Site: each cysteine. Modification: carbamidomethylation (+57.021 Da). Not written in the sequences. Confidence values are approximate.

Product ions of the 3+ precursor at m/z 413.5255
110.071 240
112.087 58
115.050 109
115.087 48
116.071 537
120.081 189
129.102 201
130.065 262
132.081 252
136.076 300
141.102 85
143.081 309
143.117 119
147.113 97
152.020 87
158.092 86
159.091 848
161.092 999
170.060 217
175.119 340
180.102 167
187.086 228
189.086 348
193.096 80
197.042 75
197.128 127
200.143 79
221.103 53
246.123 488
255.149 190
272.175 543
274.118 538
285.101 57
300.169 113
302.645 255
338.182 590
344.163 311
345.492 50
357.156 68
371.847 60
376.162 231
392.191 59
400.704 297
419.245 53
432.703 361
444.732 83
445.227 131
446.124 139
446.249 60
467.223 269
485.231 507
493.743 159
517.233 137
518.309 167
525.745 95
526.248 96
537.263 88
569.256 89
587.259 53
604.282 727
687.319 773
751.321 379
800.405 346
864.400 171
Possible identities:
* TSWIM[Oxidation]HEYR	99%
Molecular formula: C55H79N15O16S
Monoisotopic mass: 1237.5550 Da
Share of listed intensity explained: 69%
Cleavages seen: 8 of 8
Precursor neutral mass: 1237.555 Da
Peak labels:
y1+ 175.119
y2+ 338.182
y3+ 467.223
y4+ 604.282
y4++ 302.645
y5+ 751.321
y5++ 376.162
y6+ 864.400
y6++ 432.703
y7++ 525.745
y8++ 569.256
b2+ 189.086
y1-NH3+ 158.092
y4-NH3+ 587.259
y5-CH4SO+ 687.319
y5-CH4SO++ 344.163
y6-CH4SO+ 800.405
y6-CH4SO++ 400.704
y7-CH4SO++ 493.743
y7-NH3++ 517.233
y8-CH4SO++ 537.263
b3-H2O+ 357.156
a2+ 161.092
p-CH4SO+++ 392.191
internal SW-CO 246.123
internal WI-CO 272.175
internal SW 274.118
internal M[Oxidation]H 285.101
internal WI 300.169
immonium H 110.071
immonium R-NH3 112.087
immonium Y 136.076
immonium W 159.091
y7++ M+1 526.248

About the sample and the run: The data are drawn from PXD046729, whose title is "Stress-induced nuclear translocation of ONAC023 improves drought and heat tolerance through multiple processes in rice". The biological source of the sample is Oryza sativa. Seedlings crosslinked with EGS and formaldehyde, proteins extracted and immunoprecipitated with anti-FLAG magnetic beads, eluted, briefly run on SDS-PAGE, in-gel trypsin digestion; LC-MS/MS on Orbitrap Velos Pro. Run on LTQ Orbitrap Velos.